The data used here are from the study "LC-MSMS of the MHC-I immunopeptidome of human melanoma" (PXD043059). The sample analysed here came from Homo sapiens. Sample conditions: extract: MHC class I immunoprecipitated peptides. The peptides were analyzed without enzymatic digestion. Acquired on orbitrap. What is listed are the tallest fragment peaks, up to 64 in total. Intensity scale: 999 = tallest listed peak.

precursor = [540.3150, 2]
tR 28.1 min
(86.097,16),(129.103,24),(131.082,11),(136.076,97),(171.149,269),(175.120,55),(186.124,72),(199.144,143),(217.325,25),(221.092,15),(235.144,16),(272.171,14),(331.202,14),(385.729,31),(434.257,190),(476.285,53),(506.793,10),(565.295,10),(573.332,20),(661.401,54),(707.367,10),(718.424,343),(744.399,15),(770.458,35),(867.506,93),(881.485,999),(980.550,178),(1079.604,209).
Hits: {"VVYGGKSTIR": "high"}
Mods: none
Precursor error: +1.8 ppm
Matched intensity: 76%
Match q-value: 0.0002
Protein match: U4/U6 small nuclear ribonucleoprotein Prp31 (PRPF31, Q8WWY3)
Location: 433-442
Order taken from the database: G5-K6, S7-I9
Labelled peaks: 86.097 immonium L/I, 136.076 immonium Y, 171.149 a2, 175.120 y1, 186.124 internal GK, 199.144 b2, 221.092 internal YG, 331.202 y6^2, 476.285 y4, 661.401 y6, 718.424 y7, 881.485 y8, 980.550 y9